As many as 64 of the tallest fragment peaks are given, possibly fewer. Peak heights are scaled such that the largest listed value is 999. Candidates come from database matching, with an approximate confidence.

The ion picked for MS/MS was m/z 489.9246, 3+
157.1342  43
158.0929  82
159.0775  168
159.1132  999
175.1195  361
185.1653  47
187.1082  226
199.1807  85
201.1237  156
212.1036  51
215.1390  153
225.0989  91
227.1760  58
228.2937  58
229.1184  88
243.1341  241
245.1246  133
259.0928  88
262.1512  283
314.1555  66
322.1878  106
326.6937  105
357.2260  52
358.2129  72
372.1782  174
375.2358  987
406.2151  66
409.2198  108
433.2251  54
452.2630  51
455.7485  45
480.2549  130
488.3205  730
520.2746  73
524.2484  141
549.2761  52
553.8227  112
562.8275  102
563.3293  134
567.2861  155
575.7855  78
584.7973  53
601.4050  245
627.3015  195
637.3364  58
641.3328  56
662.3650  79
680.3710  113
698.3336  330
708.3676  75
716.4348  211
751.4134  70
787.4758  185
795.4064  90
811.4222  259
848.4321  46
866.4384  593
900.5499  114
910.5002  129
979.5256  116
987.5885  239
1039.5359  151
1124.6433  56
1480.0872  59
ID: SVLEEVIAHWER
Estimated confidence: 99%
Calculated monoisotopic mass: 1466.7518 Da; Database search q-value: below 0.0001; Precursor neutral mass: 1466.752 Da; Residues the ladder does not order: S1-V2, H9-E11
Peak annotations: y1 = 175.1195 | y4 = 627.3015 | y4++ = 314.1555 | y5 = 698.3336 | y6 = 811.4222 | y6++ = 406.2151 | y7 = 910.5002 | y7++ = 455.7485 | y8 = 1039.5359 | y8++ = 520.2746 | y9++ = 584.7973 | y10++ = 641.3328 | b2 = 187.1082 | y1-NH3 = 158.0929 | y9-H2O++ = 575.7855 | a2 = 159.1132 | int IAH = 322.1878 | int LEE = 372.1782
Apparently also in the isolation window: ASAIHSLADLLLSR (3+, m/z 489.62): b2 = 159.0775 | y2 = 262.1512 | y3 = 375.2358 | b5 = 480.2549 | y4 = 488.3205 | b6 = 567.2861 | y5 = 601.4050 | b7 = 680.3710 | y6 = 716.4348 | b8 = 751.4134 | b9 = 866.4384 | y8 = 900.5499 | b10 = 979.5256 | y9 = 987.5885 | y10 = 1124.6433

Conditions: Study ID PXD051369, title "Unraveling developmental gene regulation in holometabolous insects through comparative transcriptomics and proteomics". Species sampled: Bombyx mori. Recorded for this sample: material: whole animal; time: pupa, day 3 post-pupation; stage: pupa. Digested with trypsin. The instrument in this experiment was Orbitrap Exploris 480; ions were fragmented by HCD.